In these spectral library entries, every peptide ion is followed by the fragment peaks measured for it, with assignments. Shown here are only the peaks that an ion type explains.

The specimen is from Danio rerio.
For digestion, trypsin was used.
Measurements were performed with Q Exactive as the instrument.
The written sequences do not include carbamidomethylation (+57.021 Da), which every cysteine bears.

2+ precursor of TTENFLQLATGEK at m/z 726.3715
• 101.071 = 10 <imm(Q)>
• 102.055 = 22 <imm(E)>
• 120.081 = 37 <imm(F)>
• 129.102 = 33 <y(1)-H2O>
• 130.086 = 76 <y(1)-NH3>
• 141.065 = 16 <int. TG-H2O>
• 147.112 = 37 <y(1)>
• 159.076 = 13 <int. TG>
• 175.107 = 64 <a(2)>
• 185.092 = 83 <b(2)-H2O>
• 185.127 = 8 <int. LA>
• 203.102 = 59 <b(2)>
• 213.086 = 11 <int. TE-H2O>
• 226.082 = 19 <int. EN-H2O>
• 231.096 = 16 <int. TE>
• 234.122 = 13 <int. NF-CO>
• 242.149 = 17 <int. LQ>
• 244.092 = 28 <int. EN>
• 258.144 = 14 <y(2)-H2O>
• 262.118 = 16 <int. NF>
• 314.133 = 30 <b(3)-H2O>
• 333.176 = 35 <y(3)>
• 373.149 = 17 <int. ENF-H2O>
• 375.202 = 14 <int. NFL>
• 389.216 = 9 <int. FLQ>
• 391.159 = 12 <int. ENF>
• 429.160 = 12 <b(4)-NH3>
• 434.223 = 71 <y(4)>
• 446.187 = 13 <b(4)>
• 505.260 = 75 <y(5)>
• 576.232 = 8 <b(5)-NH3>
• 593.253 = 17 <b(5)>
• 618.344 = 81 <y(6)>
• 728.389 = 14 <y(7)-H2O>
• 729.377 = 44 <y(7)-NH3>
• 746.403 = 78 <y(7)>
• 859.486 = 100 <y(8)>
• 1006.556 = 42 <y(9)>
• 1103.572 = 8 <y(10)-NH3>
• 1120.601 = 46 <y(10)>
• 1231.630 = 8 <y(11)-H2O>
• 1232.612 = 11 <y(11)-NH3>
• 1249.635 = 32 <y(11)>
How sure: almost certain, 99%

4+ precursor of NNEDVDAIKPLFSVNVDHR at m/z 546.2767
• 175.118 = 43 <y(1)>
• 212.065 = 12 <b(2)-NH3>
• 229.092 = 11 <b(2)>
• 312.177 = 100 <y(2)>
• 320.661 = 11 <y(5)²⁺>
• 334.175 = 19 <int. FSV>
• 427.202 = 19 <y(3)>
• 486.307 = 10 <int. KPLF>
• 487.244 = 13 <y(8)²⁺>
• 526.272 = 15 <y(4)>
• 592.314 = 11 <y(10)²⁺>
• 640.313 = 51 <y(5)>
• 739.384 = 14 <y(6)>
• 826.413 = 23 <y(7)>
• 973.480 = 19 <y(8)>
• 1183.614 = 36 <y(10)>
How sure: almost certain, 99%

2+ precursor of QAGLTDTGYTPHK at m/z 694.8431
• 101.071 = 13 <a(1)>
• 110.071 = 38 <imm(H)>
• 129.102 = 100 <y(1)-H2O>
• 130.086 = 34 <y(1)-NH3>
• 136.075 = 23 <imm(Y)>
• 147.112 = 64 <y(1)>
• 172.108 = 11 <a(2)>
• 200.103 = 17 <b(2)>
• 284.170 = 10 <y(2)>
• 363.211 = 10 <y(3)-H2O>
• 381.224 = 36 <y(3)>
• 685.836 = 23 <precursor-H2O²⁺>
• 686.325 = 17 <precursor-NH3²⁺>
• 803.405 = 15 <y(7)>
• 918.430 = 15 <y(8)>
• 1001.468 = 11 <y(9)-H2O>
• 1019.474 = 24 <y(9)>
• 1189.591 = 9 <y(11)>
How sure: almost certain, 99%